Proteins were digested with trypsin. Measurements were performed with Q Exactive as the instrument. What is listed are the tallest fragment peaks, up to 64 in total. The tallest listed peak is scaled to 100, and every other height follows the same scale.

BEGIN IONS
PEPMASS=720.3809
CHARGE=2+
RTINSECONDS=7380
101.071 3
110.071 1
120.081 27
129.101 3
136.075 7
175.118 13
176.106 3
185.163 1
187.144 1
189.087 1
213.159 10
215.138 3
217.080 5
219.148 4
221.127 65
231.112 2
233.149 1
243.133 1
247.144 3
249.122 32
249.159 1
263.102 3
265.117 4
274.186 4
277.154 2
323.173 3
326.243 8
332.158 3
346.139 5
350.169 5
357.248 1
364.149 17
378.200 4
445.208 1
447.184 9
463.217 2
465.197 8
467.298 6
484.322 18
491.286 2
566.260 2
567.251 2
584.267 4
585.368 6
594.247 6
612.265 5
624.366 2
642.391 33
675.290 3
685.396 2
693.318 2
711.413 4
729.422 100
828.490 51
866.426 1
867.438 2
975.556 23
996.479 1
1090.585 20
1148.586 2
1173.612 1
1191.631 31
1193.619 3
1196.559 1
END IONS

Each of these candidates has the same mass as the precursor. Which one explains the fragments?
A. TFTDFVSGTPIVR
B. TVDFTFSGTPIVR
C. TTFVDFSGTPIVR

The answer is A, TFTDFVSGTPIVR. b and y ions matched to peaks: 14 for A, 7 for B and 8 for C.

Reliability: 99%
What each peak is: y7 (729.422); a2 (221.127); y8 (828.490); y6 (642.391); b2 (249.122); y11 (1191.631); imm(F) (120.081); y9 (975.556); y10 (1090.585); y4 (484.322); internal FTD (364.149); y1 (175.118); internal IV (213.159); b4-H2O (447.184); b4 (465.197); y4-NH3 (467.298); y5 (585.368); b5-H2O (594.247); internal TD (217.080); b3 (350.169); internal FTD-H2O (346.139); b5 (612.265); internal FV-CO (219.148); a5 (584.267); y7-H2O (711.413); y2 (274.186); b3-H2O (332.158); internal DF (263.102); internal FV (247.144); b2-H2O (231.112); b6-H2O (693.318); internal TDFV (463.217); internal IV-CO (185.163); y11-H2O (1173.612); internal TD-CO (189.087)